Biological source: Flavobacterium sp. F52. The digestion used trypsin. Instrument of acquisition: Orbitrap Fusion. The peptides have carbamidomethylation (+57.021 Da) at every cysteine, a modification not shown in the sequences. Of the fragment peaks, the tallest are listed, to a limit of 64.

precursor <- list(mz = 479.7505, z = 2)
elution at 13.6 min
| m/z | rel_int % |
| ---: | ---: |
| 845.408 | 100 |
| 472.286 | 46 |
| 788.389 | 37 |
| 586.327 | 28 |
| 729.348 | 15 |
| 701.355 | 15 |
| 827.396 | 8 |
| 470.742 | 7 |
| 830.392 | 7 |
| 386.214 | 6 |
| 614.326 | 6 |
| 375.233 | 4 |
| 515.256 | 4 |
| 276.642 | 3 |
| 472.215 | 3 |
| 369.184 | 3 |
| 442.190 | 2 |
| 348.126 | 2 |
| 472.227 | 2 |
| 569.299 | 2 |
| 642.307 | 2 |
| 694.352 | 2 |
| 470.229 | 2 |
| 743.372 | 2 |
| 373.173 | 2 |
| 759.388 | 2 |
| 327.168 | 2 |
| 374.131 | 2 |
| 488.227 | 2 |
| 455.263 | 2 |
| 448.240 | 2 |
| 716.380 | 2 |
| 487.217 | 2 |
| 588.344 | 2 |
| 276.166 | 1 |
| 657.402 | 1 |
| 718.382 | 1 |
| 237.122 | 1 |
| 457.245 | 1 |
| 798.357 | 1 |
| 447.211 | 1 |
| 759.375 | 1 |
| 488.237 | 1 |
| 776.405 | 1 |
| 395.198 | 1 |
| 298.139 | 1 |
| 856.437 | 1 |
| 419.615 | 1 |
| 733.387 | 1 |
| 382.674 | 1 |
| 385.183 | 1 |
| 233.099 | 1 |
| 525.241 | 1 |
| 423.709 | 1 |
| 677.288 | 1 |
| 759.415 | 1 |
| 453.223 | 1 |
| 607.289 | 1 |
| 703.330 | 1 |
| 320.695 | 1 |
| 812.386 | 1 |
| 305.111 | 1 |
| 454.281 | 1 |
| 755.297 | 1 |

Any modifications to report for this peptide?
None.

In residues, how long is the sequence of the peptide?
Residues: 9.

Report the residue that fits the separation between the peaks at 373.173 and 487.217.
The step is 114.044; asparagine (N) has residue mass 114.043 and matches it.

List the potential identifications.
IGSDNPVTR
Probability: 99%

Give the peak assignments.
y2+ 276.17
y3+ 375.23
y4+ 472.29
y5+ 586.33
y6+ 701.36
y7+ 788.39
y8+ 845.41
b4+ 373.17
b5+ 487.22
y4-H2O+ 454.28
y4-NH3+ 455.26
y5-NH3+ 569.30
y8-H2O+ 827.40
precursor-H2O++ 470.74
internal GSDN 374.13

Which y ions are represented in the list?
y2, y3, y4, y5, y6, y7 and y8.

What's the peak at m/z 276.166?
The peak at m/z 276.166 is assigned to y2+, which represents the last 2 residues (TR), charge 1+.

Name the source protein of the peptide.
1-acyl-sn-glycerol-3-phosphate acyltransferase (SAMN02927916_0666, A0ABY0L8P9, Flavobacterium anhuiense), residues 349 to 357; the same sequence is also encoded elsewhere (other genes: 1).

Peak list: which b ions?
b4 and b5.